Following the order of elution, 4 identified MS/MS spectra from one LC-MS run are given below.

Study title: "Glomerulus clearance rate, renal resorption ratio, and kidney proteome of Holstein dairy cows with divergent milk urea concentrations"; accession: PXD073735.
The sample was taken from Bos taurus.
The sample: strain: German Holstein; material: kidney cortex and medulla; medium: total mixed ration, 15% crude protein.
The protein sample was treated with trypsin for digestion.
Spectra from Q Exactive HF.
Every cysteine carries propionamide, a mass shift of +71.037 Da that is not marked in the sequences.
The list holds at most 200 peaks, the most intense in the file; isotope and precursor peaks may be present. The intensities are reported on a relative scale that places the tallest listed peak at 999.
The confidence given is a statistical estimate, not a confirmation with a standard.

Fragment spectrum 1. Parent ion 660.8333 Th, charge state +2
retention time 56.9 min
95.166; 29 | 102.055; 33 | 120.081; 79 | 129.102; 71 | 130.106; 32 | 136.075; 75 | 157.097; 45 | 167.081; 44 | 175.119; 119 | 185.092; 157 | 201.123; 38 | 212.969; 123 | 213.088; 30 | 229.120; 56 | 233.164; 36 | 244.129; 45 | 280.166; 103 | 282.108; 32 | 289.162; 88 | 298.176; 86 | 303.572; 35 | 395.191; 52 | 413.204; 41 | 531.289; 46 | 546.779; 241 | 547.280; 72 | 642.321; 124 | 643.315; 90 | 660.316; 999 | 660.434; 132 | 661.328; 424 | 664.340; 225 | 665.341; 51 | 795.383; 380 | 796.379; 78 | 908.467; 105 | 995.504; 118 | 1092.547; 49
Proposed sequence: IDPSIMGGM[+31.9898]IVR (0.85)
Molecular formula: C55H97N15O18S2; Mass error: -4.3 ppm; Explained intensity: 42%; Protein: ATP synthase peripheral stalk subunit OSCP, mitochondrial (ATP5PO, P13621); Protein positions: 177-188; Residues whose order the peaks leave open: I1-D2, G7-V11
Fragment annotation:
- 175.119: y1
- 664.340: y6
- 795.383: y7
- 908.467: y8
- 995.504: y9
- 1092.547: y10
- 546.779: y10²⁺
- 229.120: b2
- 413.204: b4
- 395.191: b4-H2O
- 201.123: a2
- 298.176: a3
- 157.097: int(PS-CO)
- 167.081: int(PS-H2O)
- 185.092: int(PS)
- 213.088: int(DP)
- 547.280: y10²⁺ isotope
- 665.341: y6 isotope

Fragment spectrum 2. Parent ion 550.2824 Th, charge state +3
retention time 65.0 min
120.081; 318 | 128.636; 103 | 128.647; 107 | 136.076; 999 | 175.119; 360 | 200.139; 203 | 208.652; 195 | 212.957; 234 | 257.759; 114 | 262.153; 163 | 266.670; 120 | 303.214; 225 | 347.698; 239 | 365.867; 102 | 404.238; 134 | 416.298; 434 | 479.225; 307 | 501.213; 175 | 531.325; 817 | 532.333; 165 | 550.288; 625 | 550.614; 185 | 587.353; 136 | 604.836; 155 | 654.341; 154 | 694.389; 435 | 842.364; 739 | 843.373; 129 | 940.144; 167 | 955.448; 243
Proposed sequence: [+27.9949]-ALEHFTDLYDIKR (0.90)
Molecular formula: C75H113N19O23; Mass error: -0.2 ppm; Explained intensity: 74%; Protein: Clathrin heavy chain 1 (CLTC, P49951); Protein positions: 626-638; Residues whose order the peaks leave open: A1-E3, F5-D7
Fragment annotation:
- 175.119: y1
- 303.214: y2
- 416.298: y3
- 208.652: y3²⁺
- 531.325: y4
- 694.389: y5
- 347.698: y5²⁺
- 404.238: y6²⁺
- 654.341: y10²⁺
- 479.225: b4
- 842.364: b7
- 955.448: b8
- 200.139: y3-NH3²⁺
- 501.213: int(HFTD)
- 120.081: immonium F
- 136.076: immonium Y
- 532.333: y4 isotope
- 843.373: b7 isotope

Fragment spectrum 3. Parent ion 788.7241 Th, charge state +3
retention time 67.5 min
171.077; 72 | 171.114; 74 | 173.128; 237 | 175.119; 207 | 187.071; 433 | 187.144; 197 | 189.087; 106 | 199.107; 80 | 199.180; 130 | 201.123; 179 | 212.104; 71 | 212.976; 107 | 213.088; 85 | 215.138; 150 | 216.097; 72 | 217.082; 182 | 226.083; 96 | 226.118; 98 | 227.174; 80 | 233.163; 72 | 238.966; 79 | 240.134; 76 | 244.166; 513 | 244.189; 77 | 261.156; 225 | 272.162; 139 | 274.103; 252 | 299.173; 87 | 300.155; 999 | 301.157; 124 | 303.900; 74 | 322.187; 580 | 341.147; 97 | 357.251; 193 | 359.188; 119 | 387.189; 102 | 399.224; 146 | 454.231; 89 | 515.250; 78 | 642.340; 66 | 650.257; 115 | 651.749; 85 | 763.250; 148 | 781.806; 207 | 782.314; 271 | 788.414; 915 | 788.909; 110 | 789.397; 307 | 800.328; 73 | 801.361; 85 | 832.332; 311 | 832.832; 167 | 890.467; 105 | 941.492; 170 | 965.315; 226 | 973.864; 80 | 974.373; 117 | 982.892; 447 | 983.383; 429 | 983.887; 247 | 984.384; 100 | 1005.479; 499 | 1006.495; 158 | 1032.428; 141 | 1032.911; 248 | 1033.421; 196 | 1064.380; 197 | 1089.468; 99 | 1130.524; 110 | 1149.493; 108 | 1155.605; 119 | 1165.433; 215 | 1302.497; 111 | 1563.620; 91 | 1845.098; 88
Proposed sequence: SEGLQLNFQQNVDDAM[+15.9949]TVLPK isolated at M+1 (0.85)
Molecular formula: C101H163N27O36S; Explained intensity: 12%; Protein: Ubiquitin carboxyl-terminal hydrolase MINDY-1 (MINDY1, Q2KJ22); Protein positions: 183-203; Residues whose order the peaks leave open: S1-E2, L6-D13, D14-V18, P20-K21
Fragment annotation:
- 244.166: y2
- 357.251: y3
- 890.467: y8
- 217.082: b2
- 274.103: b3
- 387.189: b4
- 515.250: b5
- 941.492: y9-CH4SO
- 189.087: a2

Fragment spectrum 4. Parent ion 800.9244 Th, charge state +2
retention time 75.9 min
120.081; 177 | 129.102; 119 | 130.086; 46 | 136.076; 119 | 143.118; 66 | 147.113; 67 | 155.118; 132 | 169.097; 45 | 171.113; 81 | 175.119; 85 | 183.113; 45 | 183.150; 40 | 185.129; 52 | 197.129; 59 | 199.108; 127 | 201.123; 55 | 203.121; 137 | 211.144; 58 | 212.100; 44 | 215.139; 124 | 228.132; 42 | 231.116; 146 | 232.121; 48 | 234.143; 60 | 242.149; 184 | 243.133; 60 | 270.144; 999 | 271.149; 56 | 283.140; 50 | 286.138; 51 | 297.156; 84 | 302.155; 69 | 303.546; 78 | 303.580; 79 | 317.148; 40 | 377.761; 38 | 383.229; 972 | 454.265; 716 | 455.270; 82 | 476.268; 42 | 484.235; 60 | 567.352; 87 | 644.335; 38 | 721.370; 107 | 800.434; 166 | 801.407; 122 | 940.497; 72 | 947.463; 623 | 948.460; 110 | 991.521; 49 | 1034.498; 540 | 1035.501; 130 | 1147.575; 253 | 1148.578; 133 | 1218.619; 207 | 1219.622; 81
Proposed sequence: [+27.9949]-LGALALSPEGSTSLEK (0.90)
Molecular formula: C69H117N17O26; Mass error: -0.8 ppm; Explained intensity: 73%; Protein: Cadherin-16 (CDH16, Q5E9G7); Protein positions: 186-201; Residues whose order the peaks leave open: L1-G2, P8-E9, G10-T12, S13-E15
Fragment annotation:
- 147.113: y1
- 476.268: y4
- 721.370: y7
- 947.463: y9
- 1034.498: y10
- 1147.575: y11
- 1218.619: y12
- 199.108: b2
- 270.144: b3
- 383.229: b4
- 454.265: b5
- 567.352: b6
- 129.102: y1-H2O
- 130.086: y1-NH3
- 171.113: a2
- 242.149: a3
- 183.113: int(LS-H2O)
- 185.129: int(AL)
- 201.123: int(LS)
- 215.139: int(LE-CO)
- 243.133: int(LE)
- 271.149: b3 isotope
- 455.270: b5 isotope
- 948.460: y9 isotope
- 1035.501: y10 isotope
- 1148.578: y11 isotope
- 1219.622: y12 isotope